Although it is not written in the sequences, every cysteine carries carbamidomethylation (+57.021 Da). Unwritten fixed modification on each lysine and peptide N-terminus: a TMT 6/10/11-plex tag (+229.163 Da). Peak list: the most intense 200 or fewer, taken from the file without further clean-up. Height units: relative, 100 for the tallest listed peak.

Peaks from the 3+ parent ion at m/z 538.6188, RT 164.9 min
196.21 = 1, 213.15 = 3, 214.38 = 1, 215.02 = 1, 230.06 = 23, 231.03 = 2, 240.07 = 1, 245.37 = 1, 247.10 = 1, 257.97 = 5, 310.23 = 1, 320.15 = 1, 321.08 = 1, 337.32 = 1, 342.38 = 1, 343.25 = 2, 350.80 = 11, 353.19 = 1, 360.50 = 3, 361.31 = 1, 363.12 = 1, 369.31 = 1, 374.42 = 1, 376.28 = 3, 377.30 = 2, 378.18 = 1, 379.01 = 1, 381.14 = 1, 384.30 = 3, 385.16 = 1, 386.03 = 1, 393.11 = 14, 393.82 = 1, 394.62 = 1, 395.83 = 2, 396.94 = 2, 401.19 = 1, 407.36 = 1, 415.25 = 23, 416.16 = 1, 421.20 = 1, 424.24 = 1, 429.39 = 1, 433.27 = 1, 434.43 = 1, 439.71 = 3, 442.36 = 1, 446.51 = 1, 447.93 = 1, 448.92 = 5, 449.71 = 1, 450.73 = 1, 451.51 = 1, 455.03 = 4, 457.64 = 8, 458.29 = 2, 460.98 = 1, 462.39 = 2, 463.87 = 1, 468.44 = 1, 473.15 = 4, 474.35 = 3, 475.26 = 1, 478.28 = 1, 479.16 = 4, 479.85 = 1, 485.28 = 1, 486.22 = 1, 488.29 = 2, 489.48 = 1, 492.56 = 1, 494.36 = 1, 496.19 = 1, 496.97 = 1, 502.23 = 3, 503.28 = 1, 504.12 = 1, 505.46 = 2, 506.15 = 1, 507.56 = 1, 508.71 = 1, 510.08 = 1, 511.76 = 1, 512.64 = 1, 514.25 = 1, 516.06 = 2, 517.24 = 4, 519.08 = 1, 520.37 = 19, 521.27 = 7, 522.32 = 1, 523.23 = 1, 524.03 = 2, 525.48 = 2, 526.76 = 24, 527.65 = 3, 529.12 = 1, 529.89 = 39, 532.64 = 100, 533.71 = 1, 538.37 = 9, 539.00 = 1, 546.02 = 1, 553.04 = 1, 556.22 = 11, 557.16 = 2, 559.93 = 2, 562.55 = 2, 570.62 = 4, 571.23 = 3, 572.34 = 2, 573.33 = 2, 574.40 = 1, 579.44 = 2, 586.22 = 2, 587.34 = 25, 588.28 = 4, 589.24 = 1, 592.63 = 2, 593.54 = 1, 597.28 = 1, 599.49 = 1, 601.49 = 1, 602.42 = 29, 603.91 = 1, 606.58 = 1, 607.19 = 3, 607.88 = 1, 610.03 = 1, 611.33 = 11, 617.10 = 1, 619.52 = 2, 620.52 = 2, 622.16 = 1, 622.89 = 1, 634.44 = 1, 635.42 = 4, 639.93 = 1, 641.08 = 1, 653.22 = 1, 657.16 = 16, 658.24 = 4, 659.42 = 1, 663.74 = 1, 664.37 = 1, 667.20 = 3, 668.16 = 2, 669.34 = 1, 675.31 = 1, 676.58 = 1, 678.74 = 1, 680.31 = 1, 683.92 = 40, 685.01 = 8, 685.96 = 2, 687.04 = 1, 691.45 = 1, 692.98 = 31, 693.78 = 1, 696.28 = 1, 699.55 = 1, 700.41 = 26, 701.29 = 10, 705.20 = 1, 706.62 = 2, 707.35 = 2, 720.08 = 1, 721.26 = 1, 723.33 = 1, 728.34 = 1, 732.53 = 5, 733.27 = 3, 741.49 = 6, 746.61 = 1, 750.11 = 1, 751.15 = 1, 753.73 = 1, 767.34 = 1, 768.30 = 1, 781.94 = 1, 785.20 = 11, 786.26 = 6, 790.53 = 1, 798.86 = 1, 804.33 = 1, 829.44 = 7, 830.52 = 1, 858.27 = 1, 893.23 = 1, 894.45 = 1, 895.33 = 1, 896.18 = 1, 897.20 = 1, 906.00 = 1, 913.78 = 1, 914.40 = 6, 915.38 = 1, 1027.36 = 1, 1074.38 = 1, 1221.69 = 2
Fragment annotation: 230.06 is y2, 350.80 is b4(2+), 393.11 is y3, 415.25 is b5(2+), 529.89 is b7(2+), 532.64 is precursor-H2O(3+), 556.22 is y4, 557.16 is y4 isotope, 587.34 is b3, 588.28 is b3 isotope, 602.42 is b8-H2O(2+), 611.33 is b8(2+), 657.16 is y5, 658.24 is y5 isotope, 683.92 is b9-H2O(2+), 692.98 is b9(2+), 700.41 is b4, 701.29 is b4 isotope, 741.49 is b10(2+), 785.20 is y6, 786.26 is y6 isotope, 829.44 is b5, 830.52 is b5 isotope, 914.40 is y7, 915.38 is y7 isotope
Plausible peptides: {"FPLIEQTYYPN": 0.99}
Calculated mass: 1612.8340 Da
Precursor mass error: +0.4 ppm
Explained intensity: 59%
Backbone bonds with an ion: 8 of 10
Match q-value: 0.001
Source protein: Synapsin-2 (SYN2, Q92777)
Precursor neutral mass: 1612.835 Da
Termini: one end was not made by the enzyme
Residues whose order the peaks leave open: F1-L3

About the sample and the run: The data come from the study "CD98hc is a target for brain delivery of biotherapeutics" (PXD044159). Sample organism: Homo sapiens. Protein digestion was performed with trypsin. Mass spectrometer Orbitrap Fusion, fragmentation CID. The fragment scans are low resolution (about ±0.5 m/z).